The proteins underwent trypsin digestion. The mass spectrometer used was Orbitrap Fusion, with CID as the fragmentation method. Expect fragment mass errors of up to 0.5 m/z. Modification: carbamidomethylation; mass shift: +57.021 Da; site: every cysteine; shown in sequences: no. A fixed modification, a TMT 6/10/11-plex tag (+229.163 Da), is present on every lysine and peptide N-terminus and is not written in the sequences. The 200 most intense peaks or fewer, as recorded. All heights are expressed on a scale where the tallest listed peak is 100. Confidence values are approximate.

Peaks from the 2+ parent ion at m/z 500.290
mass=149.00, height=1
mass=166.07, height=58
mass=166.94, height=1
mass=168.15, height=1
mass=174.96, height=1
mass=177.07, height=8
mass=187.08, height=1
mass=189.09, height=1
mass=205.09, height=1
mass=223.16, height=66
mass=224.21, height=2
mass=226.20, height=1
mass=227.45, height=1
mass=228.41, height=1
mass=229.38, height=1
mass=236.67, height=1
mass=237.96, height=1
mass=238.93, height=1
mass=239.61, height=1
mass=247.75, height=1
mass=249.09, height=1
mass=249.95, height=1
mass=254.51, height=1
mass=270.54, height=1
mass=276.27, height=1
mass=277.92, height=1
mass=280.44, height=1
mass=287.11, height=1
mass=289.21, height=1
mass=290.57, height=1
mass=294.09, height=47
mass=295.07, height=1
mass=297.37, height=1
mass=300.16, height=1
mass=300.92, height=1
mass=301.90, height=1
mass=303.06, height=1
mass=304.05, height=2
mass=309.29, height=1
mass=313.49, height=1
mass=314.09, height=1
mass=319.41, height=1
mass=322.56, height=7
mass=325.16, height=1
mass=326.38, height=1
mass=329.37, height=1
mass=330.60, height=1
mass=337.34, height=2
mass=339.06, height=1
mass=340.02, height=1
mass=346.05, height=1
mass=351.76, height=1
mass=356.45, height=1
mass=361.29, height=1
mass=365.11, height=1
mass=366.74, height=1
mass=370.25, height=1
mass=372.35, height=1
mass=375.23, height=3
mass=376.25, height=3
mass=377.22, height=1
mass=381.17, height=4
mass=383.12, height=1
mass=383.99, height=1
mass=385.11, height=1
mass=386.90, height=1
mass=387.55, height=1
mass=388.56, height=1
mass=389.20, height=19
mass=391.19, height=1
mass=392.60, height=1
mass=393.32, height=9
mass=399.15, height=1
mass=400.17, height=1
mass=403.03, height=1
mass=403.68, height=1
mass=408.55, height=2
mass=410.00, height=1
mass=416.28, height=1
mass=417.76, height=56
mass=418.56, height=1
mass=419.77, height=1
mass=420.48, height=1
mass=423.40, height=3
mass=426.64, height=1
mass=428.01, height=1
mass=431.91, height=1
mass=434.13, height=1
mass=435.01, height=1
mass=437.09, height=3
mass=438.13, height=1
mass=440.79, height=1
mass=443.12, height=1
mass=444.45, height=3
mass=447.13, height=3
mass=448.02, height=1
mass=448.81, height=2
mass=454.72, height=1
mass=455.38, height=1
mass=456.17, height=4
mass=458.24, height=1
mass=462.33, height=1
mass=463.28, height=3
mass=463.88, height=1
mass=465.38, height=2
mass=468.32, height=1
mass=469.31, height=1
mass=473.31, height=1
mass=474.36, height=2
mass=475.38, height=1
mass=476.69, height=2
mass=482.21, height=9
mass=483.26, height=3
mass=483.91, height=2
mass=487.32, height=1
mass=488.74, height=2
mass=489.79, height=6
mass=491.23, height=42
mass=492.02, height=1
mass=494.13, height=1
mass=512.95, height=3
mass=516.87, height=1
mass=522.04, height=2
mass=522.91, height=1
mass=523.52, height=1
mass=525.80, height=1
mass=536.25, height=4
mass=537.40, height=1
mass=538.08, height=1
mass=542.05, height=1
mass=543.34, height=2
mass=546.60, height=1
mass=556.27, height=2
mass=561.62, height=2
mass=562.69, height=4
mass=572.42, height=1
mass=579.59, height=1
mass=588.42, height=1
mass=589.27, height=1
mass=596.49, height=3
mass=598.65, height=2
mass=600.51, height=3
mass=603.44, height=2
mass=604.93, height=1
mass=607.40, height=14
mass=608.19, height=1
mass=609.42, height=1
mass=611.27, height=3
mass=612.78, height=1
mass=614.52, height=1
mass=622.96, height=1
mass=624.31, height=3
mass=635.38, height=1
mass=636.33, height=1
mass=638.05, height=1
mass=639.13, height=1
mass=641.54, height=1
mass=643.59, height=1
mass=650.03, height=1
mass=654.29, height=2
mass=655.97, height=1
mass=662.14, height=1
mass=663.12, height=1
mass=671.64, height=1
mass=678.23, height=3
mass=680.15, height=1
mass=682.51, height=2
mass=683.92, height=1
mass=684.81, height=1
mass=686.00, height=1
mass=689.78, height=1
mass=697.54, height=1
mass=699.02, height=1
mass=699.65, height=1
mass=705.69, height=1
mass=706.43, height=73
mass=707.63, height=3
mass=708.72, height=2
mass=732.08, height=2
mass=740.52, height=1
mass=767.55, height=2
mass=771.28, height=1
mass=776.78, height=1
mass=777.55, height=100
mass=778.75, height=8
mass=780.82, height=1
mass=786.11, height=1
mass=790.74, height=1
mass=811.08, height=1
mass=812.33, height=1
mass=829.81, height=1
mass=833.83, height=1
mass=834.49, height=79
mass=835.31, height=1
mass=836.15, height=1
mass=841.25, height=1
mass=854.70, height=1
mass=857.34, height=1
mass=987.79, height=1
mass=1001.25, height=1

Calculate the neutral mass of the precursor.
The calculation (m/z − 1.00728) × 2 returns 998.565 Da.

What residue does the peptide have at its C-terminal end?
F (phenylalanine).

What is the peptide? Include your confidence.
TLYVAGF
Estimated probability: 98%

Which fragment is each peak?
y1+ +F = 166.07; y2+ +G = 223.16; y3+ +A = 294.09; y4+ +V = 393.32; b2+ +TL = 444.45; b3+ +Y = 607.40; b4+ +V = 706.43; b5+ +A = 777.55; b6+ +G = 834.49; y4-H2O+ = 375.23; precursor-H2O++ = 491.23; b4+ iso1 = 707.63; b6+ iso1 = 835.31

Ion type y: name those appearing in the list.
y1, y2, y3 and y4.